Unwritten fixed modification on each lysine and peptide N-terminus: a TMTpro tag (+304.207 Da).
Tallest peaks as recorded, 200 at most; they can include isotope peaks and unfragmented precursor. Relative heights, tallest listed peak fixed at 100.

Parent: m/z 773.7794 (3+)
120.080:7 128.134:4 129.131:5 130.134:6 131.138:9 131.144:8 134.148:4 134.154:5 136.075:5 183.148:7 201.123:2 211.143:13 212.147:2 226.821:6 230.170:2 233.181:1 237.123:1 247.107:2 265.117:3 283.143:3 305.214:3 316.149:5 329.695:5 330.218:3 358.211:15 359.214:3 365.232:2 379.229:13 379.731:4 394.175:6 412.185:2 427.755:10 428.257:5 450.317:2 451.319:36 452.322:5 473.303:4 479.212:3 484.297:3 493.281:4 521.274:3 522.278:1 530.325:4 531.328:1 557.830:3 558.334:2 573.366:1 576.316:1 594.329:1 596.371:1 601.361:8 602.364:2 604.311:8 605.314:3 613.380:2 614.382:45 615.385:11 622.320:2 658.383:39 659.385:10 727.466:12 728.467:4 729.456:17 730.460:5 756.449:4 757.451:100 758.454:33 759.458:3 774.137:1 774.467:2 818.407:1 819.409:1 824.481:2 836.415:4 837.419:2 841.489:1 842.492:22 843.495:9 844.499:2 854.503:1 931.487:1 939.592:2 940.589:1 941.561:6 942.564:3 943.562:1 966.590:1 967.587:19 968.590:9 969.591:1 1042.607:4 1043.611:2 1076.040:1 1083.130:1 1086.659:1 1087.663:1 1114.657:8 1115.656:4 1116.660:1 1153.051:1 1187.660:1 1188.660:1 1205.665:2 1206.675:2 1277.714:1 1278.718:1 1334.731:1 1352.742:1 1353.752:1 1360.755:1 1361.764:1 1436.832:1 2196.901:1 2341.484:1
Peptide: PAGAGVPLFYTVDLYK
Probability correct: 0.99
Modifications: only the fixed ones
Calculated mass: 2318.3172 Da
Mass error: -0.3 ppm
Share of listed intensity explained: 86%
Backbone bonds with an ion: 14 of 15
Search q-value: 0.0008
Protein match: Uncharacterized protein (Bd3604, Q6MHE5)
Residues: 253-268
Protein's organism: Bdellovibrio bacteriovorus
Order taken from the database: P1-A2
Peaks accounted for:
120.080	Imm-F
128.134	tag reporter
129.131	tag reporter
130.134	tag reporter
131.138	tag reporter
131.144	tag reporter
134.148	tag reporter
134.154	tag reporter
136.075	Imm-Y
183.148	internal PL-CO
201.123	internal TV
211.143	internal PL
212.147	internal PL isotope
237.123	internal YT-CO
247.107	internal YT-H2O
265.117	internal YT
305.214	cleaved tag
316.149	internal TVD
358.211	internal PLF
359.214	internal PLF isotope
394.175	internal FYT-H2O
412.185	internal FYT
451.319	y1
452.322	y1 isotope
473.303	b2
479.212	internal YTVD
521.274	internal PLFY
522.278	internal PLFY isotope
530.325	b3
531.328	b3 isotope
573.366	a4
594.329	y7-H2O++
596.371	y2-H2O
601.361	b4
602.364	b4 isotope
614.382	y2
615.385	y2 isotope
622.320	internal PLFYT
658.383	b5
659.385	b5 isotope
727.466	y3
728.467	y3 isotope
729.456	a6
730.460	a6 isotope
757.451	b6
758.454	b6 isotope
759.458	b6 2nd isotope
824.481	y4-H2O
842.492	y4
843.495	y4 isotope
844.499	y4 2nd isotope
854.503	b7
939.592	a8
940.589	a8 isotope
941.561	y5
942.564	y5 isotope
943.562	y5 2nd isotope
967.587	b8
968.590	b8 isotope
969.591	b8 2nd isotope
1042.607	y6
1043.611	y6 isotope
1086.659	a9
1087.663	a9 isotope
1114.657	b9
1115.656	b9 isotope
1116.660	b9 2nd isotope
1187.660	y7-H2O
1205.665	y7
1206.675	y7 isotope
1277.714	b10
1278.718	b10 isotope
1334.731	y8-H2O
1352.742	y8
1353.752	y8 isotope
1360.755	b11-H2O
1361.764	b11-H2O isotope

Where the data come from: Enzyme used for proteolysis: trypsin. MS used: Orbitrap Fusion Lumos.